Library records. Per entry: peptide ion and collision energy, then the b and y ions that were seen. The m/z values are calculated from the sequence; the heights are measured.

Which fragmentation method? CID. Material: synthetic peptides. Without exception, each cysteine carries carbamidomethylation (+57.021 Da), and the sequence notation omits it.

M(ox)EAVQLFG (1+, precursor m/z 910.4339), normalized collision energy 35
348.122,4 = b3+
447.191,6 = b4+
464.250,6 = y4+
563.319,3 = y5+
575.249,10 = b5+
634.356,2 = y6+
688.333,49 = b6+
763.398,2 = y7+
835.402,100 = b7+

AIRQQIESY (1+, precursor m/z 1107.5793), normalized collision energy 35
341.230,7 = b3+
469.288,7 = b4+
597.347,9 = b5+
639.298,1 = y5+
710.431,7 = b6+
839.473,100 = b7+
923.458,9 = y7+
926.505,21 = b8+
1036.542,3 = y8+

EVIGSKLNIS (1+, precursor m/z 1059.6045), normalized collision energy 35
486.256,3 = b5+
574.356,6 = y5+
614.351,8 = b6+
661.388,4 = y6+
718.409,14 = y7+
727.435,27 = b7+
831.493,15 = y8+
841.478,24 = b8+
930.562,4 = y9+
954.562,100 = b9+

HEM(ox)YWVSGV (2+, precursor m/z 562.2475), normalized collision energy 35
175.108,9 = y2+
262.140,44 = y3+
361.208,23 = y4+
382.147,2 = b5++
414.144,1 = b3+
431.681,20 = b6++
475.197,12 = b7++
503.708,13 = b8++
547.287,8 = y5+
577.208,6 = b4+
710.351,2 = y6+
763.287,34 = b5+
862.355,100 = b6+
949.387,33 = b7+
1006.409,17 = b8+

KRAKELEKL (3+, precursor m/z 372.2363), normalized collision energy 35
132.102,8 = y1+
242.671,9 = b4++
251.665,2 = y4++
260.197,8 = y2+
285.203,3 = b2+
307.193,6 = b5++
356.240,7 = b3+
363.735,5 = b6++
389.239,4 = y3+
415.753,2 = y7++
428.256,12 = b7++
484.335,31 = b4+
492.303,100 = b8++
493.803,45 = y8++
502.324,14 = y4+
613.378,4 = b5+
631.366,4 = y5+
726.462,1 = b6+
855.505,4 = b7+

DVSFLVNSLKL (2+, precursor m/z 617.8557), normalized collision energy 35
215.103,15 = b2+
260.197,33 = y2+
287.682,1 = y5++
302.135,8 = b3+
373.281,6 = y3+
449.203,7 = b4+
460.313,15 = y4+
510.808,19 = y9++
552.308,71 = b10++
560.342,9 = y10++
562.287,53 = b5+
574.356,37 = y5+
661.356,76 = b6+
673.424,39 = y6+
775.398,16 = b7+
786.508,32 = y7+
862.430,8 = b8+
933.577,16 = y8+
975.515,100 = b9+
1020.609,61 = y9+
1103.609,44 = b10+

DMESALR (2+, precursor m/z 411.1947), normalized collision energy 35
175.119,5 = y1+
247.075,37 = b2+
288.203,7 = y2+
353.681,3 = y6++
359.240,9 = y3+
376.117,18 = b3+
446.272,41 = y4+
463.149,5 = b4+
534.186,2 = b5+
575.315,100 = y5+
647.271,3 = b6+